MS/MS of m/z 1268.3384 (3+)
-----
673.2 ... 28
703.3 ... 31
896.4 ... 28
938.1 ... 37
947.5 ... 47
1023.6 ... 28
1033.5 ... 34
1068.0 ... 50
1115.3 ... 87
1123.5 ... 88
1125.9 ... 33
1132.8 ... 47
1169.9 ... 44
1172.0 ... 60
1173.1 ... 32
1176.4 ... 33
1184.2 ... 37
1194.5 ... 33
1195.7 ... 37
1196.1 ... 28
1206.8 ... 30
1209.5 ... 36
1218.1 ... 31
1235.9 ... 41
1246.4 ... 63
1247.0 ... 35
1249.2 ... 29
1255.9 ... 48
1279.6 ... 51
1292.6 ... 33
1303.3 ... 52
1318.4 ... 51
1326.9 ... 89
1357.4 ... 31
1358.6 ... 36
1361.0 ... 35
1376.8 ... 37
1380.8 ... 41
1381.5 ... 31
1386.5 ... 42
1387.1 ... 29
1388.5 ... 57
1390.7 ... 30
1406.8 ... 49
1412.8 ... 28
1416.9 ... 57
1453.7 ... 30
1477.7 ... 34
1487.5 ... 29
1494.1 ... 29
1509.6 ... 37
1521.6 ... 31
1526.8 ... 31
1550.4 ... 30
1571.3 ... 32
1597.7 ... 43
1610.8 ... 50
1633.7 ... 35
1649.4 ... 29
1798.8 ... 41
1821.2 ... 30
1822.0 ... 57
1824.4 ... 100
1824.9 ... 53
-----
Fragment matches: 1279.6 y12; 1494.1 y25^2; 1550.4 y26^2; 703.3 b4; 1033.5 b7; 896.4 b11^2; 1326.9 b19^2; 1453.7 b22-18^2 or b22-17^2
Peptide call: [TMTpro]-VEGLLGC[Carbamidomethyl]K[TMTpro]PEVTIEC[Carbamidomethyl]TGAEASIQAGIYATR picked at isotope +1
How sure: 0.45
Precursor neutral mass: 3801.993 Da (M+1 peak)

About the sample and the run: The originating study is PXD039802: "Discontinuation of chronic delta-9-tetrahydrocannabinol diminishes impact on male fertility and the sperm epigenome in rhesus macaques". The sample derives from Macaca mulatta. Sample conditions: run type: fraction series; material: seminal fluid; mixed conditions: pre-THC, moderate THC, heavy THC and post-discontinuation samples plus pooled reference. The digesting enzyme was trypsin. Recorded on Orbitrap Fusion. Fragments were measured at unit resolution, so match them within 0.5 m/z.